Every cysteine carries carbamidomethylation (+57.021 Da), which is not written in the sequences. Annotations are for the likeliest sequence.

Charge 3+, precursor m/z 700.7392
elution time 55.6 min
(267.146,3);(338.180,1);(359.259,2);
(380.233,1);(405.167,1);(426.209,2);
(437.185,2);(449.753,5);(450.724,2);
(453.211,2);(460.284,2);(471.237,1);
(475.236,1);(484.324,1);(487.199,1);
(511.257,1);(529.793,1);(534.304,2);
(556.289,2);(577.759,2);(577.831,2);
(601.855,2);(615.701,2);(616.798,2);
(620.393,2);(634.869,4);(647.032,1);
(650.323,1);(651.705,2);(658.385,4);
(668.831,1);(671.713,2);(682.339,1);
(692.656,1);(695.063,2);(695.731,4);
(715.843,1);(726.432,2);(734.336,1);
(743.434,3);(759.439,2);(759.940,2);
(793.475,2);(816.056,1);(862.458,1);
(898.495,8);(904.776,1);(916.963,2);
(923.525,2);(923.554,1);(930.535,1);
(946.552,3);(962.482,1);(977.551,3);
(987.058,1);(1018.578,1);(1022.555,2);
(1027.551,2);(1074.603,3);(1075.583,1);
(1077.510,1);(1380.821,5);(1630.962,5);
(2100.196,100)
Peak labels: 359.259 is y3 +IVK; 898.495 is y8; 449.753 is y8^2+; 577.831 is y11^2+ +AGK; 1380.821 is y13 +IL; 759.439 is y14^2+ +H; 1630.962 is y15 +L; 946.552 is b9; 1074.603 is b11 +AG; 601.855 is b12^2+ +K; 977.551 is b19^2+; 453.211 is b5-NH3; 862.458 is b17-H2O^2+; 695.063 is parent-NH3^3+; 2100.196 is parent; 759.940 is y14^2+ isotope
Candidate sequences:
1. AGQNVLHILAGKPNQAEIVK: highly likely
Calculated monoisotopic mass: 2099.1851 Da | Error: +5.1 ppm | Explained intensity: 65% | Cleavages seen: 8 of 19 | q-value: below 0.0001 | Protein match: Ankyrin (Fjoh_4067, A5FCJ6) | Position in protein: 259-278 | Order not fixed by the main ion series: A1-V5, A10-G11, P13-E17, I18-V19

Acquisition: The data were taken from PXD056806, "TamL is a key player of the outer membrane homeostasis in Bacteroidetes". Species of origin: Flavobacterium johnsoniae. Sample details: medium: CYE medium. Digested with trypsin. Instrument: timsTOF Pro.